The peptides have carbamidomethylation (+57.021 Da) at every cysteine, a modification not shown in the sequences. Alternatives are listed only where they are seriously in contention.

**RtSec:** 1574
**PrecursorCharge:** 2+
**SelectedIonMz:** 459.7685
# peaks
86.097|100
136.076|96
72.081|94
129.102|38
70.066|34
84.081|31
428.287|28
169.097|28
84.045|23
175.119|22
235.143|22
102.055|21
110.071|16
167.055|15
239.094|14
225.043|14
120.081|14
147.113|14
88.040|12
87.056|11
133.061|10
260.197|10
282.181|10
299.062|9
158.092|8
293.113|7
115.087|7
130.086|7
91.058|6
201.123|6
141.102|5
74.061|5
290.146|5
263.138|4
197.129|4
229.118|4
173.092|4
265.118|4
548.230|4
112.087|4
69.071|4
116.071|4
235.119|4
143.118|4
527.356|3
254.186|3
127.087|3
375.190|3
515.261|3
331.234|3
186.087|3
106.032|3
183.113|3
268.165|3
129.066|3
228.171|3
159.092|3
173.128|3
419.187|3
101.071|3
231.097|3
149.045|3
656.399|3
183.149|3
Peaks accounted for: 70.066 (Imm-P), 72.081 (Imm-V), 84.045 (Imm-E-H2O), 84.081 (Imm-K-NH3), 86.097 (Imm-L/I), 102.055 (Imm-E), 129.102 (y1-H2O), 130.086 (y1-NH3), 136.076 (Imm-Y), 141.102 (internal PA-CO), 147.113 (y1), 169.097 (internal PA), 197.129 (internal VP), 201.123 (internal EV-CO), 229.118 (internal EV), 235.143 (a2), 260.197 (y2), 263.138 (b2), 265.118 (internal YE-CO), 268.165 (internal VPA), 282.181 (internal PAI), 293.113 (internal YE), 331.234 (y3), 428.287 (y4), 527.356 (y5), 656.399 (y6)
Best match: VYEVPAIK [more likely than not, 80%] / VYEVPALK [less likely, 20%]
The I/L forms fit the peaks equally well.
Measured neutral mass: 917.522 Da

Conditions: Proteolysis: trypsin. Fragmented using HCD.